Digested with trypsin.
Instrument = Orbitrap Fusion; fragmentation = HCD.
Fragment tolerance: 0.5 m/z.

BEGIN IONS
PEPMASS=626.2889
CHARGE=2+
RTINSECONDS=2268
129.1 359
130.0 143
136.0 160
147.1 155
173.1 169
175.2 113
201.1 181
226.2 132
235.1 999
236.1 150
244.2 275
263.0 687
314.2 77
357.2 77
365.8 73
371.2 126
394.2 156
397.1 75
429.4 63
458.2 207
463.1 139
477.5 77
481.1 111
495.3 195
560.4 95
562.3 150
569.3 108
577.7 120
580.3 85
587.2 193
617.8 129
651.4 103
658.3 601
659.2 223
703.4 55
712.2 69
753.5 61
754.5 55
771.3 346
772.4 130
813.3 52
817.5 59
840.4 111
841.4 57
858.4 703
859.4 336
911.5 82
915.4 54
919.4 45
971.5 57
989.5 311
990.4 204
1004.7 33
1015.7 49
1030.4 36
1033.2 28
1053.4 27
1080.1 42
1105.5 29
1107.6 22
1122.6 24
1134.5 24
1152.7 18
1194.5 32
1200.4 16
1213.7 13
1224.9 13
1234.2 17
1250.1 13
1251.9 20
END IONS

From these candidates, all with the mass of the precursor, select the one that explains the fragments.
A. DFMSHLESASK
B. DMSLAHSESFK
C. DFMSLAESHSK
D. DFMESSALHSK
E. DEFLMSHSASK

The answer is C. The b and y ions that match come to 12 for A, 3 for B, 14 for C, 9 for D and 2 for E.

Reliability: 0.99
Annotation:
ion	m/z
y1-H2O	129.1
y1	147.1
a2	235.1
b2	263.0
y3	371.2
b3	394.2
y4	458.2
b4-H2O	463.1
b4	481.1
y9++	495.3
y5	587.2
y6	658.3
y6 isotope	659.2
y7	771.3
y7 isotope	772.4
y8-H2O	840.4
y8	858.4
y8 isotope	859.4
y9-H2O	971.5
y9	989.5
y9 isotope	990.4
b10	1105.5